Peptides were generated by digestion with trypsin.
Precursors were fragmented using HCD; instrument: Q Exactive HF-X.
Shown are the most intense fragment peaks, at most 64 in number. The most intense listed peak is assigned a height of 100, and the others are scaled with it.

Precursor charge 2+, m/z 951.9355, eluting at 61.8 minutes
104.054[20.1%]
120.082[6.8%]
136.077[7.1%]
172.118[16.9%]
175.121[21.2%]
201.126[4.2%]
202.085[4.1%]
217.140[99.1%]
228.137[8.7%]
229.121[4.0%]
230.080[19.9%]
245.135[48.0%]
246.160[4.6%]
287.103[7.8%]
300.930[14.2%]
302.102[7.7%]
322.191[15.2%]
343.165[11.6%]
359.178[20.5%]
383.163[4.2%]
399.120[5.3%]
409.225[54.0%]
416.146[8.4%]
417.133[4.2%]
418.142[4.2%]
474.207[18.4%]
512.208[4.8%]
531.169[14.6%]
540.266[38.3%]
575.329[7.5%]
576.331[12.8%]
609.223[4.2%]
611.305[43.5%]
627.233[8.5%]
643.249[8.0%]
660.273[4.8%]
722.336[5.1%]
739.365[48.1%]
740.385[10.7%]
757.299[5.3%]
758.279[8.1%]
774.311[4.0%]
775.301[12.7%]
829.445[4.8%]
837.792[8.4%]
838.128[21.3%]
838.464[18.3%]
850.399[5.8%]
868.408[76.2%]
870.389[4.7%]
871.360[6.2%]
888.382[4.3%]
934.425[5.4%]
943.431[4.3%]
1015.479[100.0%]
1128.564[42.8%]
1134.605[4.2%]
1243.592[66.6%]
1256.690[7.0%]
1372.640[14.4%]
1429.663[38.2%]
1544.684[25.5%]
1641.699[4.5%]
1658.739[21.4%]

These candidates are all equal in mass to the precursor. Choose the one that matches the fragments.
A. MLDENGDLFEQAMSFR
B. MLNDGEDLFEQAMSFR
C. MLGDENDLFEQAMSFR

Option B, MLNDGEDLFEQAMSFR.

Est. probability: 99%
Peak assignments: 104.054 is imm. M, 120.082 is imm. F, 175.121 is y(1), 201.126 is internal DL-CO, 202.085 is internal ND-CO, 217.140 is a(2), 228.137 is internal LN, 229.121 is internal DL, 230.080 is internal ND, 245.135 is b(2), 287.103 is internal NDG, 302.102 is internal DGE, 322.191 is y(2), 343.165 is internal LND, 359.178 is b(3), 409.225 is y(3), 416.146 is internal NDGE, 417.133 is internal DGED, 474.207 is b(4), 540.266 is y(4), 611.305 is y(5), 643.249 is b(6)-NH3, 660.273 is b(6), 722.336 is y(6)-NH3, 739.365 is y(6), 757.299 is b(7)-H2O, 758.279 is b(7)-NH3, 775.301 is b(7), 850.399 is y(7)-H2O, 868.408 is y(7), 871.360 is b(8)-NH3, 888.382 is b(8), 1015.479 is y(8), 1128.564 is y(9), 1243.592 is y(10), 1372.640 is y(11), 1429.663 is y(12), 1544.684 is y(13), 1641.699 is y(14)-NH3, 1658.739 is y(14)